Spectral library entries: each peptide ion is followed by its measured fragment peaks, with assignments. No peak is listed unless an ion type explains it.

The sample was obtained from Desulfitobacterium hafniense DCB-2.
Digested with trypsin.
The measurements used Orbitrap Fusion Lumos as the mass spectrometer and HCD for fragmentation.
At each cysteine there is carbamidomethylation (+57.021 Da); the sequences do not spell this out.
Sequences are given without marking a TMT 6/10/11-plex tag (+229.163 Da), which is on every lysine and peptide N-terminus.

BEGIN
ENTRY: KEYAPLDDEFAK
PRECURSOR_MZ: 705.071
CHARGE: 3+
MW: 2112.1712
230.1722; 100 (whole tag) | 326.1740; 12 (internal PLD) | 358.7425; 67 (b2^2) |
376.2794; 66 (y1) | 440.2751; 68 (b3^2) | 441.2019; 14 (internal PLDD) |
447.3172; 78 (y2) | 475.7939; 60 (b4^2) | 524.3210; 19 (b5^2) |
580.8632; 13 (b6^2) | 587.4341; 13 (b1) | 594.3869; 47 (y3) |
638.3773; 34 (b7^2) | 695.8912; 49 (b8^2) | 716.4777; 28 (b2) |
723.4300; 34 (y4) | 760.4130; 24 (b9^2) | 838.4581; 39 (y5) |
851.5471; 20 (a3) | 879.5424; 33 (b3) | 922.5847; 20 (a4) |
950.5796; 35 (b4) | 953.4860; 43 (y6) | 1066.5703; 16 (y7) |
1163.6238; 38 (y8) | 1234.6571; 11 (y9)
END
Confidence: very high, 99%

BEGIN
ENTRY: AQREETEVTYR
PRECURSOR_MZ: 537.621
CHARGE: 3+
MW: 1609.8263
102.0557; 33 (Imm-E) | 112.0877; 13 (Imm-R-NH3) | 136.0766; 76 (Imm-Y) |
158.0936; 24 (y1-NH3) | 175.1201; 100 (y1) | 230.1720; 25 (whole tag) |
273.2148; 14 (a1) | 293.1891; 25 (b3^2) | 301.2096; 26 (b1) |
321.1580; 37 (y2-NH3) | 338.1851; 28 (y2) | 422.2070; 12 (y3-NH3) |
422.2335; 25 (b5^2) | 429.2691; 29 (b2) | 439.2330; 38 (y3) |
463.7512; 13 (b6-H2O^2) | 568.3436; 37 (b3-NH3) | 586.8129; 21 (b8^2) |
637.3369; 30 (b9^2) | 637.8387; 44 (b9^2 isotope) | 649.3345; 16 (y5-H2O) |
667.3445; 40 (y5) | 697.3881; 34 (b4-NH3) | 768.3932; 55 (y6) |
826.4302; 18 (b5-NH3) | 897.4363; 44 (y7) | 1026.4789; 24 (y8) |
1056.5153; 15 (b7-NH3)
END
Confidence: very high, 99%

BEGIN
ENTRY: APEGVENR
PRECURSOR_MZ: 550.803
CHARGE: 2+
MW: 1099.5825
102.0558; 5 (Imm-E) | 112.0879; 5 (Imm-R-NH3) | 158.0937; 10 (y1-NH3) |
175.1203; 39 (y1) | 199.1093; 8 (internal PE-CO) | 227.1044; 12 (internal PE) |
230.1720; 90 (whole tag) | 272.1375; 28 (y2-NH3) | 273.2146; 50 (a1) |
284.1264; 19 (internal PEG) | 289.1642; 66 (y2) | 301.2098; 61 (b1) |
383.1955; 13 (internal PEGV) | 400.7019; 3 (y7^2) | 401.1810; 4 (y3-NH3) |
418.2076; 4 (y3) | 499.3120; 6 (a3) | 512.2390; 11 (internal PEGVE) |
527.3072; 19 (b3) | 541.7977; 5 (precursor-H2O^2) | 542.2903; 12 (precursor-NH3^2) |
557.2720; 5 (y5-NH3) | 574.2986; 43 (y5) | 584.3289; 56 (b4) |
626.2824; 4 (internal PEGVEN) | 655.4027; 26 (a5) | 683.3977; 35 (b5) |
703.3417; 11 (y6) | 782.3843; 5 (y7-H2O) | 783.3683; 16 (y7-NH3) |
784.4457; 11 (a6) | 800.3947; 100 (y7) | 812.4409; 34 (b6) |
926.4869; 6 (b7)
END
Confidence: very high, 99%

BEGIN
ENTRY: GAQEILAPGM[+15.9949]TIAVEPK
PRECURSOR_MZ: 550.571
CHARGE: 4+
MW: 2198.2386
102.0557; 8 (Imm-E) | 155.0826; 7 (internal PG) | 215.1405; 3 (internal TI) |
226.1201; 4 (internal APG) | 227.1042; 3 (internal EP) | 230.1719; 24 (whole tag) |
237.1698; 18 (y2^2) | 302.1191; 19 (internal PGM[+15.9949]) | 358.2316; 11 (b2) |
376.2787; 36 (y1) | 403.1676; 11 (internal PGM[+15.9949]T) | 458.2964; 4 (a3) |
473.3324; 95 (y2) | 486.2915; 26 (b3) | 516.2529; 6 (internal PGM[+15.9949]TI) |
584.3651; 11 (y3-H2O) | 587.2905; 6 (internal PGM[+15.9949]TIA) | 587.3396; 13 (a4) |
602.3757; 18 (y3) | 615.3347; 100 (b4) | 700.4250; 10 (a5) |
701.4436; 14 (y4) | 728.4196; 48 (b5) | 772.4821; 20 (y5) |
841.5043; 23 (b6) | 885.5649; 4 (y6) | 912.5416; 29 (b7)
END
Confidence: very high, 99%